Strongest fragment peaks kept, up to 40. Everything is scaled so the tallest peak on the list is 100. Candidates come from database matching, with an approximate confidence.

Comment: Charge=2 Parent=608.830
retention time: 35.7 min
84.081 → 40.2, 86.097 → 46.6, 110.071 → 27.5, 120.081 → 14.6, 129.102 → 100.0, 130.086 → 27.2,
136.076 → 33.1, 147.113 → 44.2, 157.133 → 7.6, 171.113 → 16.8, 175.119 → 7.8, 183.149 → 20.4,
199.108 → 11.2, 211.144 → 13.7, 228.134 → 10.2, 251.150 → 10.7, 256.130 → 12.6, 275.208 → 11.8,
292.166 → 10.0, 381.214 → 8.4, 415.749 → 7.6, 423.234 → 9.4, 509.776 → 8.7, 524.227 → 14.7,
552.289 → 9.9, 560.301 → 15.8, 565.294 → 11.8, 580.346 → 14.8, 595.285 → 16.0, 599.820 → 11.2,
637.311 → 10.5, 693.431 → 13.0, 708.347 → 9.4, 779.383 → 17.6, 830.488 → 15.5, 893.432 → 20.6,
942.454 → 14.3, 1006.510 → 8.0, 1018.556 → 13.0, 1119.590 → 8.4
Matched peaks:
* 147.11 = y1 +K
* 275.21 = y2 +K
* 580.35 = y5 +AAY
* 693.43 = y6 +I
* 830.49 = y7 +H
* 415.75 = y7^2
* 1018.56 = y9 +GM
* 509.78 = y9^2
* 1119.59 = y10 +T
* 560.30 = y10^2
* 199.11 = b2 +PT
* 256.13 = b3 +G
* 524.23 = b5 +MH
* 637.31 = b6 +I
* 708.35 = b7 +A
* 779.38 = b8 +A
* 942.45 = b9 +Y
* 129.10 = y1-H2O
* 130.09 = y1-NH3
* 171.11 = a2
* 228.13 = a3
* 599.82 = parent-H2O^2
* 251.15 = int HI
* 292.17 = int YK
* 84.08 = immonium K-NH3
* 86.10 = immonium L/I
* 110.07 = immonium H
* 136.08 = immonium Y
Proposed peptide: PTGMHIAAYKK 99%
Monoisotopic mass: 1215.6434 Da
Bond coverage: 10 of 10
Residues the ladder does not order: none

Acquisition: Species: Maribacter sp. MAR_2009_72. The sample: strain: MAR_2009_72 (DSM 29384); material: cells; medium: HaHa_100V with 0.3 g/L casamino acids; treatment: galactose; dose: 2 g/L; time: harvest at OD600 0.25. Digestion enzyme: trypsin. Measured on Q Exactive HF (HCD).